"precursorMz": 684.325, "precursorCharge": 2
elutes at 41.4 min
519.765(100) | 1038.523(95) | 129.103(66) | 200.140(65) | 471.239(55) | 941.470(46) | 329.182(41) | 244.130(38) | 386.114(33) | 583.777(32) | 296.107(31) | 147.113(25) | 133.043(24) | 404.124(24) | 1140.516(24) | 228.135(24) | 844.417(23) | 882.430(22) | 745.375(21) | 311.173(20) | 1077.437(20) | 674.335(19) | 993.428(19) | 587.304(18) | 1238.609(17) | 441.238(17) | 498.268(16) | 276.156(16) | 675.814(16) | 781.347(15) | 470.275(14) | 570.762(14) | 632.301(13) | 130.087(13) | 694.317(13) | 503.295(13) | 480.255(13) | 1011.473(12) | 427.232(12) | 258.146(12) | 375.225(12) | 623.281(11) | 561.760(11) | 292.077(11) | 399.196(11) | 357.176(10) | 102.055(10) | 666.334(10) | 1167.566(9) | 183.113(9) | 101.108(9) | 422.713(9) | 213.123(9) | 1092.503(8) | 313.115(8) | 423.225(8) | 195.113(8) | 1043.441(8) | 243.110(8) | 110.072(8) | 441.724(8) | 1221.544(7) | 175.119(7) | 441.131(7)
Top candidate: NIEEHASPDVEK (very strong, 99%)
Calculated mass: 1366.6365 Da
Share of listed intensity explained: 41%
Backbone bonds with an ion: 9 of 11
Fragment ions:
y1-H2O	129.103
a2	200.140
a3	329.182
y1	147.113
y10	1140.516
b2	228.135
y8	882.430
y7	745.375
y6	674.335
b9	993.428
y5	587.304
y2	276.156
prec-NH3^2	675.814
b7	781.347
y10^2	570.762
y1-NH3	130.087
b6	694.317
y9	1011.473
y2-H2O	258.146
y3	375.225
b5	623.281
y10-H2O^2	561.760
b3	357.176
E immonium	102.055
K immonium	101.108
b10	1092.503
H immonium	110.072
y8^2	441.724
b11	1221.544

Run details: Proteins were cut into peptides with trypsin. Spectra were recorded on Q Exactive using HCD fragmentation.